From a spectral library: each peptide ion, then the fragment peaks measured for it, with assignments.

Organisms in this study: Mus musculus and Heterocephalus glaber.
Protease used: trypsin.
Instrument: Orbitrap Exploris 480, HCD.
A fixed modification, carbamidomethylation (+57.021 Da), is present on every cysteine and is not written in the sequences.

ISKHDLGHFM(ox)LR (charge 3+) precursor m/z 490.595
110.071 / 64.0 H immonium
129.102 / 85.1
173.129 / 17.2 a2+
175.119 / 16.9 y1+
198.124 / 7.3 internal-SK-H2O
201.123 / 15.3 b2+
216.135 / 35.4 internal-SK
231.124 / 25.4
253.094 / 43.0 internal-HD
288.203 / 6.8 y2+
328.188 / 13.4 y5-CH4SO++
335.183 / 10.9
337.173 / 6.2
348.167 / 8.4
356.698 / 7.2 y6-CH4SO++
359.859 / 9.0
360.189 / 23.4 y5++
366.176 / 9.9 internal-HDL
371.240 / 19.5 y3-CH4SO+
381.190 / 17.7 y9+++
388.198 / 7.6
388.698 / 13.5 y6++
402.555 / 6.4
413.241 / 7.4 y7-CH4SO++
418.214 / 7.5 y3-NH3+
423.197 / 8.8 internal-HDLG
423.888 / 8.3 y10+++
424.224 / 9.2 y10+++ M+1
430.743 / 12.1
431.567 / 18.9
435.238 / 13.3 y3+
444.738 / 8.2 b8++
445.241 / 15.9 y7++
448.274 / 6.4
452.900 / 33.8 y11+++
468.220 / 11.9 internal-SKHD
469.267 / 16.7
469.595 / 13.3
470.753 / 14.7 y8-CH4SO++
502.755 / 22.2 y8++
504.273 / 10.7
518.311 / 44.4 y4-CH4SO+
539.283 / 91.3 y9-CH4SO++
560.259 / 6.8
562.275 / 8.5 y9-H2O++
571.283 / 100.0 y9++
581.303 / 16.2 b5+
582.307 / 45.1 y4+
603.331 / 11.8 y10-CH4SO++
635.330 / 12.4 y10++
638.332 / 11.3
646.847 / 36.6 y11-CH4SO++
655.368 / 14.6 y5-CH4SO+
669.842 / 6.4 y11-H2O++
678.846 / 41.6 y11++
712.389 / 37.3 y6-CH4SO+
719.364 / 14.2 y5+
775.386 / 6.5
776.388 / 28.9 y6+
825.475 / 33.3 y7-CH4SO+
889.471 / 28.1 y7+
940.500 / 45.0 y8-CH4SO+
1004.503 / 31.0 y8+
1077.564 / 9.3 y9-CH4SO+
Confidence: 0.99

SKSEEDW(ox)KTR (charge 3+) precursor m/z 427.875
129.102 / 75.4
175.087 / 13.5
175.120 / 9.7 y1+
189.088 / 14.4
217.083 / 12.9
227.951 / 100.0
244.165 / 8.3
276.166 / 23.1 y2+
294.665 / 15.9 y4-H2O++
298.546 / 8.8
303.673 / 11.2 y4++
304.173 / 12.7
395.697 / 8.5
398.863 / 9.3 y9+++
404.258 / 21.4 y3+
425.705 / 10.4 y6++
533.745 / 41.5 y8++
606.338 / 10.8 y4+
701.111 / 9.5
721.366 / 16.9 y5+
850.408 / 20.4 y6+
1031.603 / 7.9
Confidence: 0.90